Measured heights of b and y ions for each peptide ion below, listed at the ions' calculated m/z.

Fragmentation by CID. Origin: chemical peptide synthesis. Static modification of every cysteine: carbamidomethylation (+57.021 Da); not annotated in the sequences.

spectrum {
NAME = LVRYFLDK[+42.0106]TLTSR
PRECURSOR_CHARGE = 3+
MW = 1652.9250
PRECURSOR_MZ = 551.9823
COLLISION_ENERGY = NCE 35
n M/Z Abund assignment
1 175.119 0.020 y1
2 185.134 0.020 b3 2+
3 213.160 0.030 b2
4 238.645 0.030 y4 2+
5 262.151 0.130 y2
6 289.169 0.030 y5 2+
7 340.200 0.010 b5 2+
8 363.199 0.610 y3
9 369.261 0.040 b3
10 374.222 0.100 y6 2+
11 396.742 0.050 b6 2+
12 431.735 0.140 y7 2+
13 454.255 0.110 b7 2+
14 476.283 0.530 y4
15 488.277 0.090 y8 2+
16 532.324 0.020 b4
17 539.308 1.000 b8 2+
18 561.811 0.020 y9 2+
19 577.330 0.620 y5
20 589.832 0.520 b9 2+
21 643.343 0.030 y10 2+
22 646.374 0.280 b10 2+
23 679.393 0.090 b5
24 696.898 0.100 b11 2+
25 721.394 0.180 y11 2+
26 740.414 0.020 b12 2+
27 747.436 0.080 y6
28 770.928 0.030 y12 2+
29 792.477 0.170 b6
30 862.463 0.100 y7
31 907.504 0.100 b7
32 975.547 0.020 y8
33 1077.609 0.060 b8
34 1178.657 0.040 b9
}

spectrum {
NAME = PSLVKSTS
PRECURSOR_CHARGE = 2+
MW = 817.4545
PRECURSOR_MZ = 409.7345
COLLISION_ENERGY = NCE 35
n M/Z Abund assignment
1 185.092 0.350 b2
2 207.098 0.030 y2
3 211.616 0.010 y4 2+
4 261.150 0.020 y5 2+
5 263.173 0.010 b5 2+
6 294.130 0.030 y3
7 298.176 0.170 b3
8 306.689 0.020 b6 2+
9 317.692 0.040 y6 2+
10 357.213 0.170 b7 2+
11 397.245 0.440 b4
12 422.225 0.210 y4
13 521.293 0.570 y5
14 525.340 0.070 b5
15 612.372 0.030 b6
16 634.377 1.000 y6
17 713.419 0.090 b7
18 721.409 0.620 y7
}

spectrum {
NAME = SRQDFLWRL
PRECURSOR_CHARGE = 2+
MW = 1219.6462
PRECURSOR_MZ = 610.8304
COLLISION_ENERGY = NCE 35
n M/Z Abund assignment
1 244.140 0.090 b2
2 288.203 0.090 y2
3 372.199 0.030 b3
4 425.235 0.010 y6 2+
5 467.233 0.070 b7 2+
6 474.282 0.150 y3
7 487.226 1.000 b4
8 489.264 0.040 y7 2+
9 545.283 0.590 b8 2+
10 567.314 0.070 y8 2+
11 587.366 0.160 y4
12 634.294 0.080 b5
13 734.435 0.920 y5
14 747.378 0.240 b6
15 849.462 0.110 y6
16 933.458 0.160 b7
17 977.520 0.200 y7
}

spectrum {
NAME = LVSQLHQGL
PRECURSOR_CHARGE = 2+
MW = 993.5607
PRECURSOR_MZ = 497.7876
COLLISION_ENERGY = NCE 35
n M/Z Abund assignment
1 213.160 0.200 b2
2 227.624 0.050 y4 2+
3 300.192 0.040 b3
4 317.182 0.040 y3
5 339.700 0.020 b6 2+
6 348.195 0.010 y6 2+
7 391.711 0.150 y7 2+
8 403.730 0.020 b7 2+
9 428.250 0.040 b4
10 432.240 0.170 b8 2+
11 441.246 0.090 y8 2+
12 454.241 0.160 y4
13 541.334 0.050 b5
14 567.325 0.090 y5
15 678.393 0.070 b6
16 695.383 0.080 y6
17 782.416 1.000 y7
18 806.452 0.020 b7
19 863.473 0.050 b8
20 881.484 0.030 y8
}

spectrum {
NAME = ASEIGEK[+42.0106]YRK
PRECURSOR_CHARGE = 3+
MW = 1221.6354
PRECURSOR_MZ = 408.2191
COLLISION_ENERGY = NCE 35
n M/Z Abund assignment
1 159.076 0.080 b2
2 288.119 0.020 b3
3 318.695 0.040 y4 2+
4 383.216 0.010 y5 2+
5 401.203 0.020 b4
6 466.277 0.010 y3
7 468.269 0.270 y7 2+
8 532.790 1.000 y8 2+
9 576.306 0.350 y9 2+
}

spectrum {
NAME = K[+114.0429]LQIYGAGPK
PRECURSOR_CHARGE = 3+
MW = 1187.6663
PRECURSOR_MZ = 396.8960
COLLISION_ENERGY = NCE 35
n M/Z Abund assignment
1 147.113 0.030 y1
2 186.616 0.060 y4 2+
3 215.126 0.140 y5 2+
4 244.166 0.030 y2
5 296.658 0.370 y6 2+
6 299.190 0.150 b4 2+
7 301.187 0.180 y3
8 353.200 0.120 y7 2+
9 356.229 0.170 b2
10 372.224 0.420 y4
11 380.721 0.910 b5 2+
12 409.232 0.100 b6 2+
13 417.229 0.120 y8 2+
14 429.246 1.000 y5
15 444.751 0.130 b7 2+
16 473.261 0.310 b8 2+
17 484.288 0.270 b3
18 521.788 0.050 b9 2+
19 592.309 0.360 y6
20 597.372 0.420 b4
21 705.393 0.140 y7
22 760.435 0.040 b5
}

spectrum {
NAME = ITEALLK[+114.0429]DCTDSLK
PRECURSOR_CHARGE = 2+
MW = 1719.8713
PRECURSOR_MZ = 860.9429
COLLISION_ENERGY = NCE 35
n M/Z Abund assignment
1 344.182 0.020 b3
2 347.229 0.100 y3
3 415.219 0.170 b4
4 462.256 0.080 y4
5 499.779 0.090 b8 2+
6 528.303 0.200 b5
7 540.753 0.040 y8 2+
8 563.304 0.080 y5
9 579.795 0.030 b9 2+
10 597.295 0.140 y9 2+
11 630.319 0.010 b10 2+
12 641.387 0.130 b6
13 653.837 0.080 y10 2+
14 687.832 0.030 b11 2+
15 689.356 0.170 y11 2+
16 723.334 0.300 y6
17 731.348 0.020 b12 2+
18 753.877 0.240 y12 2+
19 787.890 0.060 b13 2+
20 804.401 0.880 y13 2+
21 838.361 1.000 y7
22 883.525 0.240 b7
23 998.552 0.130 b8
24 1080.499 0.970 y8
25 1158.582 0.060 b9
26 1193.583 0.690 y9
27 1259.630 0.050 b10
28 1306.667 0.260 y10
29 1374.657 0.080 b11
30 1377.704 0.080 y11
31 1461.689 0.050 b12
32 1506.747 0.030 y12
33 1574.773 0.080 b13
}

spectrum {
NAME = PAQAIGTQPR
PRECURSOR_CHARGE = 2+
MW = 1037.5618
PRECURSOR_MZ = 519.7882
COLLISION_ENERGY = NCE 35
n M/Z Abund assignment
1 169.097 0.050 b2
2 175.119 0.010 y1
3 272.172 0.190 y2
4 279.653 0.010 y5 2+
5 297.156 0.290 b3
6 368.193 0.410 b4
7 400.230 0.100 y3
8 435.743 0.130 y8 2+
9 471.262 0.020 y9 2+
10 481.277 0.430 b5
11 501.278 0.170 y4
12 538.298 0.050 b6
13 558.299 1.000 y5
14 639.346 0.030 b7
15 671.383 0.430 y6
16 742.421 0.360 y7
17 767.405 0.110 b8
18 870.479 0.200 y8
19 941.516 0.050 y9
}

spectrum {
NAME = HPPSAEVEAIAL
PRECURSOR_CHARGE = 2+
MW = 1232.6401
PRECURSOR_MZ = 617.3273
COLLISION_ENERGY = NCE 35
n M/Z Abund assignment
1 203.139 0.040 y2
2 459.719 0.100 b9 2+
3 516.303 0.400 y5
4 551.780 1.000 b11 2+
5 718.352 0.020 b7
6 847.394 0.010 b8
7 918.432 0.100 b9
8 1031.516 0.150 b10
9 1102.553 0.020 b11
}